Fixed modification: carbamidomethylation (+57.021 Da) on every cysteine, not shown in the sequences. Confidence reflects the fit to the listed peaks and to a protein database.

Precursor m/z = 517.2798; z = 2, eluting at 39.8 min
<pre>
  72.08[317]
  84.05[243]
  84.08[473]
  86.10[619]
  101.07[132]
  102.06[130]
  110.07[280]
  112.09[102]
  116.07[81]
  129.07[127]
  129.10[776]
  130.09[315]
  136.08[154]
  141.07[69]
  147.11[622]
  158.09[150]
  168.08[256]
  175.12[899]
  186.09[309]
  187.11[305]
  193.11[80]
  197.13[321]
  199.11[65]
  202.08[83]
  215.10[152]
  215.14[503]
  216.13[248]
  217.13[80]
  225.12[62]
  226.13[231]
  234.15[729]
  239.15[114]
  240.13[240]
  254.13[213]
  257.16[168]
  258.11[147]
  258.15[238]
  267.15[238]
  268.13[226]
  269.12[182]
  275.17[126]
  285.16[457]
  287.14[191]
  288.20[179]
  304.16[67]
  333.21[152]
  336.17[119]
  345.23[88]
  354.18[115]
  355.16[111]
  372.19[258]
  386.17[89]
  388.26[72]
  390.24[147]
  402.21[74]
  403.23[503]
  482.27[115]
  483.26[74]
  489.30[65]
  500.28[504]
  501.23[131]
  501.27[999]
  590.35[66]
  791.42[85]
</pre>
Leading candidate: ELSNTTIQK
Probability: 99%
Theoretical neutral mass: 1032.5451 Da
Precursor mass error: -0.1 ppm
Explained intensity: 30%
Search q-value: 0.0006
Order not fixed by the main ion series: E1-L2, S3-N4
Fragment assignments: y1-H2O+ 129.10, y1+ 147.11, immonium L/I 86.10, a2+ 215.14, immonium K-NH3 84.08, y1-NH3+ 130.09, immonium E-H2O 84.05, y2-NH3+ 258.15, y2-H2O+ 257.16, immonium Q 101.07, a1+ 102.06, y2+ 275.17, y7+ 791.42, y3+ 388.26, y5+ 590.35, y4+ 489.30, b2-H2O+ 225.12

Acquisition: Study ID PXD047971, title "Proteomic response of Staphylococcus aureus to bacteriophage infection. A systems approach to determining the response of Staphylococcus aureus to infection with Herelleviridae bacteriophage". This sample is of Staphylococcus aureus origin. Experimental condition: strain: SA191REV (sequence type 239); material: cells; medium: LB. Digestion of the proteins employed trypsin. Instrument: Q Exactive HF.